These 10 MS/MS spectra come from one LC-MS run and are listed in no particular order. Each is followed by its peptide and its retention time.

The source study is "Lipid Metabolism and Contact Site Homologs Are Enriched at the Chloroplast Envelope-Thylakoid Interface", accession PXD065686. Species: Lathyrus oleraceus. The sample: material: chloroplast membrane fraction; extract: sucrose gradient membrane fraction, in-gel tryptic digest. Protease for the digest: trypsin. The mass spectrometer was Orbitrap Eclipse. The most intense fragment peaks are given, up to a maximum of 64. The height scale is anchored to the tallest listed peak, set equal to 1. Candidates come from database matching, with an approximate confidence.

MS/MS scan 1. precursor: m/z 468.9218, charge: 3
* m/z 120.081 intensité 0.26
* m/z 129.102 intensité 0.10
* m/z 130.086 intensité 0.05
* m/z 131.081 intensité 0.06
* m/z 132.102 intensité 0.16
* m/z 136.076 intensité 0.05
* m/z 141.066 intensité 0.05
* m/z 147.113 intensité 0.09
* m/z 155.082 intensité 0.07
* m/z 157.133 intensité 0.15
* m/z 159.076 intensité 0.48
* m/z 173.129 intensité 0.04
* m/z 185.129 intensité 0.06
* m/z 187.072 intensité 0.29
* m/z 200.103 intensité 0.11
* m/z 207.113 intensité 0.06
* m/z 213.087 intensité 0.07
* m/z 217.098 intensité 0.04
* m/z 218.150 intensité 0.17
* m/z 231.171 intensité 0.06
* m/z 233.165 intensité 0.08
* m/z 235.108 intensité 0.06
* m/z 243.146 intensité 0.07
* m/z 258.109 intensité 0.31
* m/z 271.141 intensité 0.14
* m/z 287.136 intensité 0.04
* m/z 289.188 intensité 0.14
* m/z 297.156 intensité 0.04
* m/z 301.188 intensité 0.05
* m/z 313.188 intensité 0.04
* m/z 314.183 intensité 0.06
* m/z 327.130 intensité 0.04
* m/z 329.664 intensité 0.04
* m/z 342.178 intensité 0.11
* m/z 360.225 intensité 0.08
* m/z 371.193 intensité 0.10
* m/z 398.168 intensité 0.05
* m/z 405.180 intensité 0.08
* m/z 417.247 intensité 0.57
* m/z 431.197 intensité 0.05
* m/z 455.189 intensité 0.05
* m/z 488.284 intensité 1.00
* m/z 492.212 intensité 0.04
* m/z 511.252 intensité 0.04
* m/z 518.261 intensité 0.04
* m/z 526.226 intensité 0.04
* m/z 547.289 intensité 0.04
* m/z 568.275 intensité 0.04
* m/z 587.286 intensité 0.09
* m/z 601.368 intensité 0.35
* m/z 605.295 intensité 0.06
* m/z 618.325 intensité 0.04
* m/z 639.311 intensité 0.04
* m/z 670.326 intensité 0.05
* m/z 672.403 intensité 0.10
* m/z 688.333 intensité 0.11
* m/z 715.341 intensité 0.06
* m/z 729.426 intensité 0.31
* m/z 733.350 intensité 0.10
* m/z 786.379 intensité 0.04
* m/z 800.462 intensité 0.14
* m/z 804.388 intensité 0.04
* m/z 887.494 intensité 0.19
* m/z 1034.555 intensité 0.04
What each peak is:
mz,ion
147.113,y1
218.150,y2
289.188,y3
360.225,y4
417.247,y5
488.284,y6
601.368,y7
301.188,y7^2
672.403,y8
729.426,y9
800.462,y10
887.494,y11
1034.555,y12
187.072,b2
258.109,b3
371.193,b4
518.261,b5
605.295,b6
733.350,b8
804.388,b9
129.102,y1-H2O
130.086,y1-NH3
587.286,b6-H2O
715.341,b8-H2O
786.379,b9-H2O
159.076,a2
157.133,AL-CO internal
185.129,AL internal
200.103,AGA internal
207.113,FS-CO internal
217.098,FS-H2O internal
235.108,FS internal
271.141,AGAA internal
287.136,SAGA internal
313.188,AGAI internal
120.081,F immonium
Proposed peptides: {"DAALFSAGAIAGAAAK": "very high"}
RT: 76.4 min

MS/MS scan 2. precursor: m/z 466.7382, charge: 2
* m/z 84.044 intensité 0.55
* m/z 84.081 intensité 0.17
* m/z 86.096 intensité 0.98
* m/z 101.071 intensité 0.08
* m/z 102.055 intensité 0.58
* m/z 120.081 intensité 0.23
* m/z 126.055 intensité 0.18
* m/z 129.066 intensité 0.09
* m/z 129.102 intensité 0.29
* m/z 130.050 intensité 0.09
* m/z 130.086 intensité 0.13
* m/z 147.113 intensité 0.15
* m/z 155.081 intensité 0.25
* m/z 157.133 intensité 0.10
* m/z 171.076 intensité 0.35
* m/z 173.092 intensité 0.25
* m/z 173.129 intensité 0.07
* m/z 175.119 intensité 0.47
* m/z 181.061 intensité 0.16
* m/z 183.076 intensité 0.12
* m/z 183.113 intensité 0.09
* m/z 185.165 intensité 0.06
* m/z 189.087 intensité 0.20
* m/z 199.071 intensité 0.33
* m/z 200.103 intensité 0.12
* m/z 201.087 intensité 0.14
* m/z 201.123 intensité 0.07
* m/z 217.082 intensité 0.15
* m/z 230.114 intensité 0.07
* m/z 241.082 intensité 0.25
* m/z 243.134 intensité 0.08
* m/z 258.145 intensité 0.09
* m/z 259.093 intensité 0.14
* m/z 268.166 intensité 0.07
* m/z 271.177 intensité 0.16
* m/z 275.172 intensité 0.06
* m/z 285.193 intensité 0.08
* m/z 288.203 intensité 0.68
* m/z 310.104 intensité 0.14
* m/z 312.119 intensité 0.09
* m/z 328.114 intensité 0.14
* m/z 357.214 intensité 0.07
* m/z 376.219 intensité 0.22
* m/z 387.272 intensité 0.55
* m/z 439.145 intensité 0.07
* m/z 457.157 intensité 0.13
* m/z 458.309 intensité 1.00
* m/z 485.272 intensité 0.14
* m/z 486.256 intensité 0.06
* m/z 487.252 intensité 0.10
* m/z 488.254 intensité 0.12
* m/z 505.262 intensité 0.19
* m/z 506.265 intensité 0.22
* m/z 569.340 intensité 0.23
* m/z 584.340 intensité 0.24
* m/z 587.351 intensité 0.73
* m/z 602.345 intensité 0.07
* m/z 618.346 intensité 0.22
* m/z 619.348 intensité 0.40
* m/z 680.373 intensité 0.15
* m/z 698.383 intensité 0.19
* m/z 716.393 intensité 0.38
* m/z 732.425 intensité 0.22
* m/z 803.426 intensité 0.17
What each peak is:
mz,ion
175.119,y1
288.203,y2
387.272,y3
458.309,y4
587.351,y5
716.393,y6
803.426,y7
217.082,b2
271.177,y2-NH3
569.340,y5-H2O
698.383,y6-H2O
199.071,b2-H2O
328.114,b3-H2O
457.157,b4-H2O
102.055,a1
189.087,a2
173.092,EA-CO internal
183.076,EA-H2O internal
201.087,EA internal
241.082,EE-H2O internal
259.093,EE internal
84.044,E-H2O immonium
86.096,L/I immonium
Proposed peptides: {"ESEEAVLR": "very high"}
RT: 19.7 min

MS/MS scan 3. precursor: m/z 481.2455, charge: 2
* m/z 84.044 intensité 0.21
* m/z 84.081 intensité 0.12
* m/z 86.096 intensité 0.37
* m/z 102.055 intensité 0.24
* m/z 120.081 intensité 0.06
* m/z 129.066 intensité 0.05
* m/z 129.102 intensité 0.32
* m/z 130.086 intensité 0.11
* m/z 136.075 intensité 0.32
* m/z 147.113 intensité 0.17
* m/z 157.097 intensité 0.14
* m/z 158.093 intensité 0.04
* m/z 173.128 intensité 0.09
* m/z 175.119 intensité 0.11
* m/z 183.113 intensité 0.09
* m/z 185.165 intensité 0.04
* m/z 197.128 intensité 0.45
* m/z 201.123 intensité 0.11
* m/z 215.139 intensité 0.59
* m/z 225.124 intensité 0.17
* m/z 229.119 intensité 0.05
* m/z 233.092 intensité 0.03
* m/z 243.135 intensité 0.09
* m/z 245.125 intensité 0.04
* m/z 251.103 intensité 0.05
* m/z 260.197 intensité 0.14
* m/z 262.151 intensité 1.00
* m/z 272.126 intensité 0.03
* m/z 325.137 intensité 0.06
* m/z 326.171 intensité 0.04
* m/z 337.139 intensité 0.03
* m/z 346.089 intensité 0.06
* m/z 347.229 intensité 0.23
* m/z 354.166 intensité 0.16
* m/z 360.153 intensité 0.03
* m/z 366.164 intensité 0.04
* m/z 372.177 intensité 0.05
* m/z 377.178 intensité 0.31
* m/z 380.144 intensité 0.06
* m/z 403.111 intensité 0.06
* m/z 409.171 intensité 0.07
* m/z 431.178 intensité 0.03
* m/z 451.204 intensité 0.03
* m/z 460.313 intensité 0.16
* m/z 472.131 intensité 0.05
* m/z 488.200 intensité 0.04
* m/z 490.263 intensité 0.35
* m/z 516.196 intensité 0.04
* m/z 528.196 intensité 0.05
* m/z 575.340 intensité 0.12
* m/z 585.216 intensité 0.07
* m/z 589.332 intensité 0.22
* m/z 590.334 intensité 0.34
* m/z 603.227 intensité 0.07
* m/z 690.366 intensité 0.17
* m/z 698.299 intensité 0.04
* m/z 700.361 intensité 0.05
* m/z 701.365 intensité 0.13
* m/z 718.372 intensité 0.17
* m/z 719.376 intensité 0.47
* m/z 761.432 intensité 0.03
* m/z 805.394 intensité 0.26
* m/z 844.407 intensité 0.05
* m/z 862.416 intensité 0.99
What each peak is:
mz,ion
147.113,y1
260.197,y2
347.229,y3
460.313,y4
575.340,y5
690.366,y6
805.394,y7
862.416,y8
157.097,b2
272.126,b3
130.086,y1-NH3
844.407,y8-H2O
129.102,a2
346.089,DDD internal
403.111,GDDD internal
431.178,DDLS internal
84.081,K-NH3 immonium
86.096,L/I immonium
Proposed peptides: {"VGDDDLSLK": "very high"}
RT: 35.6 min

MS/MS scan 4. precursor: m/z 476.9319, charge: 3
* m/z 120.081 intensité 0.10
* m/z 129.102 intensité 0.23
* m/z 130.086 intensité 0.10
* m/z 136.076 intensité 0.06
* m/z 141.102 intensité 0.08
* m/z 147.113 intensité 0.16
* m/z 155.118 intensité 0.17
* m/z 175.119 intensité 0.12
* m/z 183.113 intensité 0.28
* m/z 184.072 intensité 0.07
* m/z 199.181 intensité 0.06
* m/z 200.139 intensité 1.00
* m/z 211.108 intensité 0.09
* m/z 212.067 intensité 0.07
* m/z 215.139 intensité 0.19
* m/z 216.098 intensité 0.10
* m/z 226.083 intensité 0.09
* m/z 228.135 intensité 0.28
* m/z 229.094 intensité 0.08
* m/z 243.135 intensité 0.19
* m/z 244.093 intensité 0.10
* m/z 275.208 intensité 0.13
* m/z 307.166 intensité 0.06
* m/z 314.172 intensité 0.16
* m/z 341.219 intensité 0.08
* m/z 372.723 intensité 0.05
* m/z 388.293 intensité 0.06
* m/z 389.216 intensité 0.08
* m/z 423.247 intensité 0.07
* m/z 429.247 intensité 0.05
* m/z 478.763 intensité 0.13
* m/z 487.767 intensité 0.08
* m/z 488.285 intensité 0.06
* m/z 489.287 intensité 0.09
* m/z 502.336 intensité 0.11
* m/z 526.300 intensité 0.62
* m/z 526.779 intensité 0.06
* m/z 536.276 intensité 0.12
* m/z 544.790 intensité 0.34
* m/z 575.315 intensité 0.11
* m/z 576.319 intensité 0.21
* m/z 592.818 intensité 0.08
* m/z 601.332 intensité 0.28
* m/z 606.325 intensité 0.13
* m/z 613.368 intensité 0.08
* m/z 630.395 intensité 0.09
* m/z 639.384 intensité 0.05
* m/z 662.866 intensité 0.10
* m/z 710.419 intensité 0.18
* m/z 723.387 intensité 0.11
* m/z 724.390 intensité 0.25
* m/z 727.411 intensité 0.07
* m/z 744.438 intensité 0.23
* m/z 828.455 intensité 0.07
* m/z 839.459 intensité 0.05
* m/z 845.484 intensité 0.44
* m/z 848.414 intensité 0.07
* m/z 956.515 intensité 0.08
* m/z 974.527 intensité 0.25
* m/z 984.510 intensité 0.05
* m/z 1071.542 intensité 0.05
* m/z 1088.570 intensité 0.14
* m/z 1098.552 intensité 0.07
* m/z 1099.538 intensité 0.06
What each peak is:
mz,ion
147.113,y1
275.208,y2
388.293,y3
502.336,y4
630.395,y5
744.438,y6
372.723,y6^2
845.484,y7
423.247,y7^2
974.527,y8
487.767,y8^2
1088.570,y9
544.790,y9^2
601.332,y10^2
228.135,b2
341.219,b3
129.102,y1-H2O
130.086,y1-NH3
613.368,y5-NH3
727.411,y6-NH3
828.455,y7-NH3
956.515,y8-H2O
478.763,y8-H2O^2
1071.542,y9-NH3
536.276,y9-NH3^2
592.818,y10-NH3^2
211.108,b2-NH3
200.139,a2
216.098,TN internal
226.083,NE-H2O internal
244.093,NE internal
Proposed peptides: {"NLLNETNQNLKK": "very high"}
RT: 28.1 min

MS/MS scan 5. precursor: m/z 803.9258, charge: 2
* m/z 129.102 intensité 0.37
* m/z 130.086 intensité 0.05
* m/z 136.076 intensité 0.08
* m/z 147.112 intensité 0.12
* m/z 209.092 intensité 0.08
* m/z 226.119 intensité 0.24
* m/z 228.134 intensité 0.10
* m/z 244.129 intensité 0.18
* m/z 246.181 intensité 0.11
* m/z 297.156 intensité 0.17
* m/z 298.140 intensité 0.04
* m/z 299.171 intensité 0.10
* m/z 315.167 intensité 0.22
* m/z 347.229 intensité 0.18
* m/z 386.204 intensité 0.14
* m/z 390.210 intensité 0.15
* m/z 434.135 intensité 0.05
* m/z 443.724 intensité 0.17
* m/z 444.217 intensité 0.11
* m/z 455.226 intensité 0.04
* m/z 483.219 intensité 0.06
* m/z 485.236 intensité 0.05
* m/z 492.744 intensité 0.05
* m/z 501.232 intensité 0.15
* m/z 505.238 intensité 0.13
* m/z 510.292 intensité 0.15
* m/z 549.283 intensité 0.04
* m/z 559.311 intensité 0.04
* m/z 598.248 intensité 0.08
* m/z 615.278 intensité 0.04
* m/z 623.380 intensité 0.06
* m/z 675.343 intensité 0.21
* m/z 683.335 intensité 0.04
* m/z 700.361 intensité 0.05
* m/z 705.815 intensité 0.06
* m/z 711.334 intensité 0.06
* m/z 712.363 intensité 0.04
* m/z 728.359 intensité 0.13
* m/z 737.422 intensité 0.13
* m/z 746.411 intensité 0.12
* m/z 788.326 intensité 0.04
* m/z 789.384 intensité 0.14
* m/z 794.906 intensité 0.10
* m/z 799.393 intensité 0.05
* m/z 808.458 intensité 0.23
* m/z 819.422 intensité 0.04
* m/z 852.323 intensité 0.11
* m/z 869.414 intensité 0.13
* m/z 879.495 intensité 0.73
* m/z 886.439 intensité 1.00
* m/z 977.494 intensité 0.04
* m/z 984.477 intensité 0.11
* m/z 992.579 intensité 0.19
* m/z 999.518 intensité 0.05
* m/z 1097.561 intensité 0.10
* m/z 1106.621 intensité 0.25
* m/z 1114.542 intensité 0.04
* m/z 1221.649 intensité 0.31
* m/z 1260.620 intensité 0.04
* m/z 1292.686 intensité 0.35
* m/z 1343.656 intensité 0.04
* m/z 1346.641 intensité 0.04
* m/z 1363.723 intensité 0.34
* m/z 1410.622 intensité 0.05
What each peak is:
mz,ion
147.112,y1
246.181,y2
347.229,y3
510.292,y4
623.380,y5
737.422,y6
808.458,y7
879.495,y8
992.579,y9
1106.621,y10
1221.649,y11
1292.686,y12
1363.723,y13
746.411,y14^2
244.129,b2
315.167,b3
386.204,b4
501.232,b5
615.278,b6
728.359,b7
799.393,b8
984.477,b10
492.744,b10^2
1097.561,b11
549.283,b11^2
1260.620,b12
129.102,y1-H2O
130.086,y1-NH3
226.119,b2-H2O
297.156,b3-H2O
298.140,b3-NH3
483.219,b5-H2O
598.248,b6-NH3
711.334,b7-NH3
1343.656,b13-H2O
700.361,a7
228.134,NI internal
299.171,NIA internal
136.076,Y immonium
Proposed peptides: {"DKAADNIAANLYTVK": "very high"}
Another precursor seems to contribute: IKTDTPYGTGGGM[+15.9949]DLPNGLDASGR/3 at m/z 803.72, with y4 390.210, y5 505.238, b5 559.311, y7 675.343, y8 789.384, b7 819.422, y9 886.439, b9 977.494, y10 999.518, b14 1410.622
RT: 58.1 min

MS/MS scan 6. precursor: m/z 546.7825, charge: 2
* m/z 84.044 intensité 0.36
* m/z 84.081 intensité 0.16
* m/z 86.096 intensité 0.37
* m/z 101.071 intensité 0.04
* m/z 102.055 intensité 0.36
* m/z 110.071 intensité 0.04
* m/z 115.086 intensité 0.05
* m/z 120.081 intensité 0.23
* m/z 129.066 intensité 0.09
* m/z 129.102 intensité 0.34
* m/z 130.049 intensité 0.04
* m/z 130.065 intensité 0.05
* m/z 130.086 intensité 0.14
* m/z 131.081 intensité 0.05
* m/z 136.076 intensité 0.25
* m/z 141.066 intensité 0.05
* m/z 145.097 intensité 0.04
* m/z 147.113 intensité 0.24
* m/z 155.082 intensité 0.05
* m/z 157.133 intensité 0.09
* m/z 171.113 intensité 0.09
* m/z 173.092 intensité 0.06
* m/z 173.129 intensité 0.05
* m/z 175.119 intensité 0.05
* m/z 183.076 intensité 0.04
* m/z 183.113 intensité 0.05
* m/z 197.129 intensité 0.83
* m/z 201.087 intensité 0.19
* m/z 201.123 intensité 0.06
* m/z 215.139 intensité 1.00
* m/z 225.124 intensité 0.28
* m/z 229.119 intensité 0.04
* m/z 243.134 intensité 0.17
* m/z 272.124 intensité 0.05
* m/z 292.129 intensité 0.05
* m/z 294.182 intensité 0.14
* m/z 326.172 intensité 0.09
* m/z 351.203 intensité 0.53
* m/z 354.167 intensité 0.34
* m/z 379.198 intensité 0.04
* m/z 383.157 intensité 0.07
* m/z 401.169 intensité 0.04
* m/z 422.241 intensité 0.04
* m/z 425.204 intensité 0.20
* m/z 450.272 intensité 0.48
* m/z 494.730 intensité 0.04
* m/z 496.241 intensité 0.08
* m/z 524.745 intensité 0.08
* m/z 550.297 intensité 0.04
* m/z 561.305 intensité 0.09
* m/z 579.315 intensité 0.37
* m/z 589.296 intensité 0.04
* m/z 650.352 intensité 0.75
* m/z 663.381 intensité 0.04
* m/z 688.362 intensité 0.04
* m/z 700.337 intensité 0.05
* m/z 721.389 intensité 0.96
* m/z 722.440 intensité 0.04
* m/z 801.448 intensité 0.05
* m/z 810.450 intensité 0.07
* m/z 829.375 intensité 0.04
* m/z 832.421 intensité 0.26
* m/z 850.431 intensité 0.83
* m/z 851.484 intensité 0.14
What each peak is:
mz,ion
147.113,y1
294.182,y2
351.203,y3
450.272,y4
579.315,y5
650.352,y6
721.389,y7
850.431,y8
243.134,b2
129.102,y1-H2O
130.086,y1-NH3
561.305,y5-H2O
832.421,y8-H2O
225.124,b2-H2O
354.167,b3-H2O
425.204,b4-H2O
496.241,b5-H2O
102.055,a1
215.139,a2
173.092,EA-CO internal
183.076,EA-H2O internal
201.087,EA internal
201.123,EV-CO internal
229.119,EV internal
272.124,EAA internal
401.169,EAAE internal
84.044,E-H2O immonium
84.081,K-NH3 immonium
86.096,L/I immonium
120.081,F immonium
Proposed peptides: {"ELEAAEVGFK": "very high"}
RT: 50.7 min

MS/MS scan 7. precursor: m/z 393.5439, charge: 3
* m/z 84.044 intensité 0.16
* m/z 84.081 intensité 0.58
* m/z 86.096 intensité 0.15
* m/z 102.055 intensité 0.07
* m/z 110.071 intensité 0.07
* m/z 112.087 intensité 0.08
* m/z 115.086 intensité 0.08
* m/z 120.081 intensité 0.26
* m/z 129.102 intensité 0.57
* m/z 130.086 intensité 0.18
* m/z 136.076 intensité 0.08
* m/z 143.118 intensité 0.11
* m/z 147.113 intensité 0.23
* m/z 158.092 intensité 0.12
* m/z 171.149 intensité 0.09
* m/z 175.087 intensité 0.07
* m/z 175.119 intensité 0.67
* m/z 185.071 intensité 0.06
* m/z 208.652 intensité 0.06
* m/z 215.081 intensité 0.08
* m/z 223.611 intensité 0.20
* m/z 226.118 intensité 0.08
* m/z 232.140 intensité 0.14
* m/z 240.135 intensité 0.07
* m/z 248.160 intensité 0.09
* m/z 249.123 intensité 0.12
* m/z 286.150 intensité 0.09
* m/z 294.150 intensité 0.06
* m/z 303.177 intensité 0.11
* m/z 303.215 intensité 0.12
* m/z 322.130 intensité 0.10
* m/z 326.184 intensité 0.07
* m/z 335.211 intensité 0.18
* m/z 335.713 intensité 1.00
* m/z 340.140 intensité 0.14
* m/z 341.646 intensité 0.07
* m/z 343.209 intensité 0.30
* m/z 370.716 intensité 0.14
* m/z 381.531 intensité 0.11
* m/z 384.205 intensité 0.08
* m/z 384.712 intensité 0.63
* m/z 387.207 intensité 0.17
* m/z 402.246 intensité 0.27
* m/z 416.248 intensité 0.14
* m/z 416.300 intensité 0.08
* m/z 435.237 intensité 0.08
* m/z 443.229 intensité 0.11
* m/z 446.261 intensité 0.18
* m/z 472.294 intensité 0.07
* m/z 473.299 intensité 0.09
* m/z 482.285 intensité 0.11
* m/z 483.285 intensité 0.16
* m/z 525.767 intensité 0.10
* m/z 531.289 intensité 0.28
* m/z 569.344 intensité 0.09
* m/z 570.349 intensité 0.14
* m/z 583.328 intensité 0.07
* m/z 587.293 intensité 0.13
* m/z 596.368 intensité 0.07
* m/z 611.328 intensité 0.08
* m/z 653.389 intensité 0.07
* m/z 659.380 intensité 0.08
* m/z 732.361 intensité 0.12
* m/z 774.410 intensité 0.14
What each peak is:
mz,ion
175.119,y1
303.177,y2
402.246,y3
531.289,y4
659.380,y5
774.410,y6
525.767,y8^2
158.092,y1-NH3
286.150,y2-NH3
443.229,y7-H2O^2
387.207,b3-H2O
84.044,E-H2O immonium
84.081,K-NH3 immonium
102.055,E immonium
112.087,R-NH3 immonium
120.081,F immonium
Proposed peptides: {"KFEDKEVQR": "very high"}
RT: 12.5 min

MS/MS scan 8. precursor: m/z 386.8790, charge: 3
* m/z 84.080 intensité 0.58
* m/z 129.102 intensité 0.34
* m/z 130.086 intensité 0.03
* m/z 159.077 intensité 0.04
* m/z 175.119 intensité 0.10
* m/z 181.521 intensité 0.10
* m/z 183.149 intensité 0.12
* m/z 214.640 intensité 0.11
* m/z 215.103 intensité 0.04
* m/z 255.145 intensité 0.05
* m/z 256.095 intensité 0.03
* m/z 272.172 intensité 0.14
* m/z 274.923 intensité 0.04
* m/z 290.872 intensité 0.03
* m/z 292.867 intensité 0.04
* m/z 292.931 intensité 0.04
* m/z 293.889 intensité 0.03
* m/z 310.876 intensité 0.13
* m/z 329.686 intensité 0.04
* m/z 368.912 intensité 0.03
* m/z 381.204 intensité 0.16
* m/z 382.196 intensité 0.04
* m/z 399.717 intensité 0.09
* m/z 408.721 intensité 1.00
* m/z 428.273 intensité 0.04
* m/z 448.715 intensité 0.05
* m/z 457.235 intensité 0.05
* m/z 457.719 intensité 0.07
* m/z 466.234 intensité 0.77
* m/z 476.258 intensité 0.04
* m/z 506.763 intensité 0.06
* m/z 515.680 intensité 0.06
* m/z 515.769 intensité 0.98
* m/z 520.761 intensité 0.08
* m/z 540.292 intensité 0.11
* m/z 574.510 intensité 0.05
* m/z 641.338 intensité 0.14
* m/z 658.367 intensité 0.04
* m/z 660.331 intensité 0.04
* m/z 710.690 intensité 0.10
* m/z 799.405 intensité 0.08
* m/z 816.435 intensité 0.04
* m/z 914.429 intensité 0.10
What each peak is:
mz,ion
175.119,y1
272.172,y2
428.273,y3
214.640,y3^2
658.367,y5
329.686,y5^2
816.435,y7
408.721,y7^2
466.234,y8^2
515.769,y9^2
255.145,y2-NH3
540.292,y4-NH3
641.338,y5-NH3
799.405,y7-NH3
399.717,y7-H2O^2
914.429,y8-NH3
457.719,y8-NH3^2
506.763,y9-H2O^2
381.204,precursor-NH3^3
159.077,GT internal
215.103,VD internal
84.080,K-NH3 immonium
Proposed peptides: {"KVDGTTERPR": "very high"}
RT: 10.8 min

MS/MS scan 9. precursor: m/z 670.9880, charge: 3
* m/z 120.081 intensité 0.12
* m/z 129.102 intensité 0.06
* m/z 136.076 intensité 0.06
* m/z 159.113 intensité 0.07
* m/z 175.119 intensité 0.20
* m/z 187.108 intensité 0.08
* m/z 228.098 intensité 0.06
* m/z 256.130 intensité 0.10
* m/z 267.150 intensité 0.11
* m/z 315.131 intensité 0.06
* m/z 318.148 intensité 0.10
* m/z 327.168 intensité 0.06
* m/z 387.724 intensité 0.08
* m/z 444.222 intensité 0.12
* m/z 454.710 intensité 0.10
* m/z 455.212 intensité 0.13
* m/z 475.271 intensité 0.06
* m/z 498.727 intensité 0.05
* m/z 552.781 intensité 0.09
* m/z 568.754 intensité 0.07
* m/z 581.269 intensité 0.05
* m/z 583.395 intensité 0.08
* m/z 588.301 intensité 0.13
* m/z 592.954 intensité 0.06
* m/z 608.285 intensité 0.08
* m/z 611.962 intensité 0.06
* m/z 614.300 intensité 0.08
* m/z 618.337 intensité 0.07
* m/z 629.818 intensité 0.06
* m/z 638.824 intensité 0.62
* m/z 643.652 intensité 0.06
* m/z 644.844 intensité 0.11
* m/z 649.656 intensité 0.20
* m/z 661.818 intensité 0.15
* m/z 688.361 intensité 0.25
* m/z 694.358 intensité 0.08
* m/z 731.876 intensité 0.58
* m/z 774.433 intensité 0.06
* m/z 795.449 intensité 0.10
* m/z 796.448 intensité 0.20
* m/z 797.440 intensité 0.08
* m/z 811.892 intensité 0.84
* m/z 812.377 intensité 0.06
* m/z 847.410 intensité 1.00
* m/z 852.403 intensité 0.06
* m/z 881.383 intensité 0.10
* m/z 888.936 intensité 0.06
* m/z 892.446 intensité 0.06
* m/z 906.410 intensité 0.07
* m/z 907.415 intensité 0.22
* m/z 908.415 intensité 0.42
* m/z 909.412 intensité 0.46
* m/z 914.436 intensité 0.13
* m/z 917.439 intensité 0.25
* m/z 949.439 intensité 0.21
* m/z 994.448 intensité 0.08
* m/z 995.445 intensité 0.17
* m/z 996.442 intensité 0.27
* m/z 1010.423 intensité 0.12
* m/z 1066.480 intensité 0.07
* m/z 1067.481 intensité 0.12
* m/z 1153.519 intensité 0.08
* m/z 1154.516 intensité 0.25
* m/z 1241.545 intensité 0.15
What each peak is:
mz,ion
175.119,y1
618.337,y5
774.433,y6
387.724,y6^2
552.781,y9^2
588.301,y10^2
644.844,y11^2
688.361,y12^2
731.876,y13^2
811.892,y14^2
847.410,y15^2
949.439,y17^2
318.148,b3
917.439,y17-CH4SO^2
649.656,precursor-CH4SO^3
444.222,PQFA internal
120.081,F immonium
Proposed peptides: {"LGM[+15.9949]AC[+57.0215]SSLASQDRPQFAR": "very high"}
RT: 42.8 min

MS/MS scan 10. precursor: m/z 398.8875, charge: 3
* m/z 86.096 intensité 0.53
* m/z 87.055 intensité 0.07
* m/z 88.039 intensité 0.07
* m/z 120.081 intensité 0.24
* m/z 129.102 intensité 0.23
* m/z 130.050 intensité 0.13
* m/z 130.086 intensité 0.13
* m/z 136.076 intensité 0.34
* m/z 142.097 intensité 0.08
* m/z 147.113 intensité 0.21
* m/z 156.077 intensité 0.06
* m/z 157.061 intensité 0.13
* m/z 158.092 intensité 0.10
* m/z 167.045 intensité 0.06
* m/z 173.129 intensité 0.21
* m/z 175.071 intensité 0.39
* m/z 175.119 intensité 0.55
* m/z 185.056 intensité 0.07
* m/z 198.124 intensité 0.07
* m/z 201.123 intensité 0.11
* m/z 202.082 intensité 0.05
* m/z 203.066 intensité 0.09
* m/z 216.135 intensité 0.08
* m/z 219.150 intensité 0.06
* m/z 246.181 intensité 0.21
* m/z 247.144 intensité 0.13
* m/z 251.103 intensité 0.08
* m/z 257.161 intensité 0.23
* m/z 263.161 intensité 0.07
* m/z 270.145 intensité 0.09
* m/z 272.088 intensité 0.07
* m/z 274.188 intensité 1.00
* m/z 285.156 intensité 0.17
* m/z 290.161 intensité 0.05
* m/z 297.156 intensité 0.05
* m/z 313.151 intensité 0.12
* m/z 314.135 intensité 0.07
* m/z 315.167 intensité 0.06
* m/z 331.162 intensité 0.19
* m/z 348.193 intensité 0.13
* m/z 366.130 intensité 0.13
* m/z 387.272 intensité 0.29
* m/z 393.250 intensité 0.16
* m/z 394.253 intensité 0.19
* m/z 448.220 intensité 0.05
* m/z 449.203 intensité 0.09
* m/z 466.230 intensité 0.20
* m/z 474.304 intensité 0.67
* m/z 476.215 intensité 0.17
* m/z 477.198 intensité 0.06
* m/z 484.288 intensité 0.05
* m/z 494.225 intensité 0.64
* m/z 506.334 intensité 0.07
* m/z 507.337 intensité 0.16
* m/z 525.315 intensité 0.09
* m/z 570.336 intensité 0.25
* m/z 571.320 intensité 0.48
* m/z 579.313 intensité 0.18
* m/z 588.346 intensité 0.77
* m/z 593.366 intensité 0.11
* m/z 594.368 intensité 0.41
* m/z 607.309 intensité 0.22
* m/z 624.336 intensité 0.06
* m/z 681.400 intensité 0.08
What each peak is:
mz,ion
175.119,y1
274.188,y2
387.272,y3
474.304,y4
588.346,y5
216.135,b2
331.162,b3
494.225,b4
607.309,b5
158.092,y1-NH3
257.161,y2-NH3
570.336,y5-H2O
571.320,y5-NH3
198.124,b2-H2O
313.151,b3-H2O
314.135,b3-NH3
476.215,b4-H2O
477.198,b4-NH3
466.230,a4
579.313,a5
173.129,SI-CO internal
175.071,SD-CO internal
185.056,SD-H2O internal
201.123,SI internal
202.082,NS internal
203.066,SD internal
297.156,INS-H2O internal
315.167,INS internal
366.130,SDY internal
86.096,L/I immonium
87.055,N immonium
88.039,D immonium
136.076,Y immonium
Proposed peptides: {"KSDYINSIVR": "very high"}
RT: 36.8 min